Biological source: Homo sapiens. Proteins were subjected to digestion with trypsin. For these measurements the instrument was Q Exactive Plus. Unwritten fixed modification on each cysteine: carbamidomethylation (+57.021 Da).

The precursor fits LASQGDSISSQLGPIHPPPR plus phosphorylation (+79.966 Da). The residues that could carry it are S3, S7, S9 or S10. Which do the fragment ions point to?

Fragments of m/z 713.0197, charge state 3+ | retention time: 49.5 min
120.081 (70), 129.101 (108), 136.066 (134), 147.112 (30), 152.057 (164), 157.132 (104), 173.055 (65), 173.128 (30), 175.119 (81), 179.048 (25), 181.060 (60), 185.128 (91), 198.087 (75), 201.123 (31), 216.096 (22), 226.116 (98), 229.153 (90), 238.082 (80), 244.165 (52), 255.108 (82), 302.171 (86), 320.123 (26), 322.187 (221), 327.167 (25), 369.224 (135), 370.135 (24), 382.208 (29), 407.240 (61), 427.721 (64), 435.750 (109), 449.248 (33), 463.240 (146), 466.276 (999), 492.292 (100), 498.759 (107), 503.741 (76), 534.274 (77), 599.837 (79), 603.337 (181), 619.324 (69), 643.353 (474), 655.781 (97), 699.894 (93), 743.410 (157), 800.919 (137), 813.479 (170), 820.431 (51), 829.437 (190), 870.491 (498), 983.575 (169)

The modification is located at S3, i.e. LAS[Phospho]QGDSISSQLGPIHPPPR. Placement on S3 fits y(14)++ at 743.410, y(15)++ at 800.919 and y(16)++ at 829.437; placement on S7 does not. y(12)++ at 643.353, y(14)++ at 743.410 and y(16)++ at 829.437 will fit S3 but will not fit S9. The fragment evidence, y(12)++ at 643.353, y(14)++ at 743.410 and y(16)++ at 829.437, agrees with S3 but not with S10.

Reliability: 0.99
Interpreted peaks: 466.276 y(4)+, 870.491 y(8)+, 643.353 y(12)++, 829.437 y(16)++, 603.337 y(5)+, 813.479 y(7)+, 983.575 y(9)+, 743.410 y(14)++, 800.919 y(15)++, 369.224 y(3)+, 435.750 y(8)++, 157.132 a(2)+, 492.292 y(9)++, 699.894 y(13)++, 185.128 b(2)+, 302.171 y(5)++, 175.119 y(1)+, 599.837 y(11)++, 198.087 int SQ-H2O, 173.055 int GD, 407.240 y(7)++, 820.431 y(16)-H2O++, 449.248 y(4)-NH3+, 201.123 int SI, 173.128 int SI-CO, 382.208 b(4)-H3PO4+, 216.096 int SQ